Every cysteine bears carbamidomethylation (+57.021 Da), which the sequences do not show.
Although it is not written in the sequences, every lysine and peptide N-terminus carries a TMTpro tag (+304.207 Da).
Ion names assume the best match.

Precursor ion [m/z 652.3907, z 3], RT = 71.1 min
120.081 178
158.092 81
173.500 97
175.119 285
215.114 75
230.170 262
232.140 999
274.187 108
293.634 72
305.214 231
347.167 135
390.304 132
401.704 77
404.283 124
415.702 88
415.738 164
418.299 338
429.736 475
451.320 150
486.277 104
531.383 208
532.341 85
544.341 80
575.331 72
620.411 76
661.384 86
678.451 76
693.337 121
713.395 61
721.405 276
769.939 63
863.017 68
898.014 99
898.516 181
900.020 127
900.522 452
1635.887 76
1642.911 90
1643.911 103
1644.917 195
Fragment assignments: 175.119 y1, 232.140 y2, 347.167 y3, 575.331 y7++, 418.299 b1, 531.383 b2, 678.451 b3, 158.092 y1-NH3, 215.114 y2-NH3, 390.304 a1, 120.081 imm F, 305.214 whole tag
Suggested sequence: LIFAGKQLEDGR - 0.99
Precursor mass error: +0.3 ppm
Explained intensity: 41%
Cleavages seen: 7 of 11
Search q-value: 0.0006
Observed mass: 1954.150 Da

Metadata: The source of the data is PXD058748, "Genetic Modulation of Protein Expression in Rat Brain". The sample derives from Rattus norvegicus. Sample details: material: whole brain. Protease: trypsin. Run on Orbitrap Fusion, fragmented with HCD.